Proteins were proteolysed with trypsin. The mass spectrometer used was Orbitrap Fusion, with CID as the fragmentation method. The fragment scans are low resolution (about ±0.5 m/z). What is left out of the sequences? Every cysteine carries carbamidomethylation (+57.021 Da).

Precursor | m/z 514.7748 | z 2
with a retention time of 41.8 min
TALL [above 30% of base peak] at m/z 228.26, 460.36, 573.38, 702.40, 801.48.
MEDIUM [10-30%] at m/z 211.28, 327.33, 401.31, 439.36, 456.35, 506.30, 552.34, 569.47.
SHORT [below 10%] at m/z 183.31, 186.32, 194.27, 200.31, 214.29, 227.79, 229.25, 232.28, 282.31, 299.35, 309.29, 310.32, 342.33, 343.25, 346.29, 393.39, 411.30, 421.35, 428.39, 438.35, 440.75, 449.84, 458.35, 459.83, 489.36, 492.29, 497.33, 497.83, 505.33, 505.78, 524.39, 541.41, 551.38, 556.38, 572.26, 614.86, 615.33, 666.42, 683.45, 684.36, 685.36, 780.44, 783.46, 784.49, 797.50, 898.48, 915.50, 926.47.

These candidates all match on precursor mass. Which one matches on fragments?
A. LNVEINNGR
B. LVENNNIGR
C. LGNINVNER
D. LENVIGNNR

A, i.e. LNVEINNGR. Count of matched b and y ions: 15 for A, 8 for B, 2 for C and 7 for D.

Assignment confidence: 99%
Ion assignments: 200.31 a2; 211.28 b2-NH3; 214.29 y2-H2O; 228.26 b2; 232.28 y2; 299.35 a3; 327.33 b3; 346.29 y3; 401.31 y7++; 428.39 a4; 439.36 b4-NH3; 456.35 b4; 458.35 y8++; 460.36 y4; 505.78 precursor-H2O++; 541.41 a5; 551.38 b5-H2O; 552.34 b5-NH3; 569.47 b5; 573.38 y5; 683.45 b6; 702.40 y6; 784.49 y7-NH3; 797.50 b7; 801.48 y7; 915.50 y8